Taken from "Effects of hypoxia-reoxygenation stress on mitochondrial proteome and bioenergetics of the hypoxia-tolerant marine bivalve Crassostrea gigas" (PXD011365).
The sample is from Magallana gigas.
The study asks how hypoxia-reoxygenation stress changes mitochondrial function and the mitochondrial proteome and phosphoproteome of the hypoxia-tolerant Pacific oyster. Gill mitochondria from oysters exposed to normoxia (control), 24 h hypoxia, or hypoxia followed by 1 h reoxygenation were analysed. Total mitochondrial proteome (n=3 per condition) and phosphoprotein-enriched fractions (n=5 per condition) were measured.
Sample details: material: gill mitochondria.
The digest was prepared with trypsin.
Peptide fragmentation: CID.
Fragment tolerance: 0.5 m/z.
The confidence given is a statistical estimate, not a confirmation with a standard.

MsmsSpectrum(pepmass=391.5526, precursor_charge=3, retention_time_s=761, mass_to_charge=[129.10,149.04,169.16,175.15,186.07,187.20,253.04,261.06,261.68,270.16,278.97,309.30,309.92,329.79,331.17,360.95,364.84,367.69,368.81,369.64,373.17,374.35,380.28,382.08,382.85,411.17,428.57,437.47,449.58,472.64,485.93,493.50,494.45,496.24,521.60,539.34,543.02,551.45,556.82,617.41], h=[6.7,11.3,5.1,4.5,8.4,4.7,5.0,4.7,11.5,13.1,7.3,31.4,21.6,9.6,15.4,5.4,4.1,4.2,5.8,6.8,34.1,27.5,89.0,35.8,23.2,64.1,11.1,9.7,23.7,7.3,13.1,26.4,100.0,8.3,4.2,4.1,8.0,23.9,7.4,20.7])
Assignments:
* 617.41 = y5
* 309.30 = y5++
* 373.17 = y6++
* 437.47 = y7++
* 494.45 = y8++
* 551.45 = y9++
* 186.07 = b2
* 278.97 = b5++
* 129.10 = y1-H2O
* 169.16 = b2-NH3
* 411.17 = b4-NH3
Putative peptide: ANNQKPYLPK
Probability correct: 99%
Chemical formula: C53H85N15O15; Theoretical neutral mass: 1171.6350 Da; Bonds covered: 5 of 9; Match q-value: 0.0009; Precursor neutral mass: 1171.636 Da; Stretches of unproven order: P6-K10